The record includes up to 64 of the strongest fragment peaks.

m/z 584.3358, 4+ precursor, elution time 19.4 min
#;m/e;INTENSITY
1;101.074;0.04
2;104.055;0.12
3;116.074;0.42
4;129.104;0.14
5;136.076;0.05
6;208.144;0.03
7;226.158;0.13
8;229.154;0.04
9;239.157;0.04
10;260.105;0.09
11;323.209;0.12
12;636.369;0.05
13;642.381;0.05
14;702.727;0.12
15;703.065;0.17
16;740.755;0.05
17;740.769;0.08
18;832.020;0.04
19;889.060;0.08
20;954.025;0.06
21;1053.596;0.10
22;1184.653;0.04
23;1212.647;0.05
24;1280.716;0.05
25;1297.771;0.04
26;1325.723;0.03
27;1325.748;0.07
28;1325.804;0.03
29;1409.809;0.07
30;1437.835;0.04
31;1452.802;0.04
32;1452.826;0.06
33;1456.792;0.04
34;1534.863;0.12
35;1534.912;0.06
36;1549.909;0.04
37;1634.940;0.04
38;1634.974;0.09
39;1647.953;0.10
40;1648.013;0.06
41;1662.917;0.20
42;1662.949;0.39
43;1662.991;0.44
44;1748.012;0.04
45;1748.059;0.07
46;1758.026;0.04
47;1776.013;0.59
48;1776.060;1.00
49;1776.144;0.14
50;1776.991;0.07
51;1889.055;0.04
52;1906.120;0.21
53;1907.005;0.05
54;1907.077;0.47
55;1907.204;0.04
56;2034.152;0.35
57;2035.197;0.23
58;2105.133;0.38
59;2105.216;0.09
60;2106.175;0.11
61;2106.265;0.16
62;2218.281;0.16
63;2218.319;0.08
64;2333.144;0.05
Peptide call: KPPKPVSKMRMATPLLMQALP (confidence 0.90)
Chemical formula: C105H184N28O25S3 | Monoisotopic mass: 2333.3150 Da | Error: -0.4 ppm | Share of listed intensity explained: 36% | Cleavages seen: 8 of 20 | Protein's organism: Homo sapiens | Observed mass: 2333.314 Da | Residues whose order the peaks leave open: K1-P2, K4-M11, A12-T13, P14-L15, Q18-A19, L20-P21
Identified fragments:
104.055 immonium M
208.144 b2-H2O
226.158 b2
229.154 y2
323.209 b3
636.369 b17^3
702.727 b19^3
703.065 b19^3 isotope
954.025 b17^2
1053.596 b19^2
1280.716 b11
1452.826 b13
1662.949 b15
1758.026 b16-H2O
1776.060 b16
1889.055 b17-H2O
1907.077 b17
2106.175 b19

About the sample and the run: Organism(s): Homo sapiens. Experimental condition: run type: fraction series; strain: IHW09090; material: HLA-homozygous B lymphoblastoid cells; medium: RPMI with 15% fetal bovine serum and sodium pyruvate; extract: HLA-DQ-bound peptides (SPVL3 antibody affinity eluate); fraction: RP-HPLC fraction 24. Protease treatment was omitted before the peptides were measured. The spectra were recorded on TripleTOF 5600.